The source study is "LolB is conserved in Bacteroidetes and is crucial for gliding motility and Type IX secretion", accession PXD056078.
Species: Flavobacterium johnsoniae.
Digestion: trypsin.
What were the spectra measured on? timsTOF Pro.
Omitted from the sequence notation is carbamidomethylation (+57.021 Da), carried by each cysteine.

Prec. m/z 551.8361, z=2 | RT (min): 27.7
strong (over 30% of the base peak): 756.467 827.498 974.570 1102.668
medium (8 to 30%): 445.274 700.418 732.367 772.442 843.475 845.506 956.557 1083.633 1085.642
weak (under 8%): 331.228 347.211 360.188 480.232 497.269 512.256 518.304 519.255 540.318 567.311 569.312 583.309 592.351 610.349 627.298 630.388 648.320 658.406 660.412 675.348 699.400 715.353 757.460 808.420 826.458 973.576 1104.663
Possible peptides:
#1 KFAPTINALK [very strong]
Chemical formula: C52H87N13O13
Explained intensity: 64%
Source protein: Glutamyl-tRNA reductase 1 (hemA1, A5FLE3)
Location: 339-348
Residues the ladder does not order: P4-I6
Ion assignments: 331.23 y3; 347.21 b3; 445.27 y4; 756.47 y7; 772.44 b7; 826.46 b8-NH3; 827.50 y8; 843.48 b8; 956.56 b9; 974.57 y9; 1102.67 p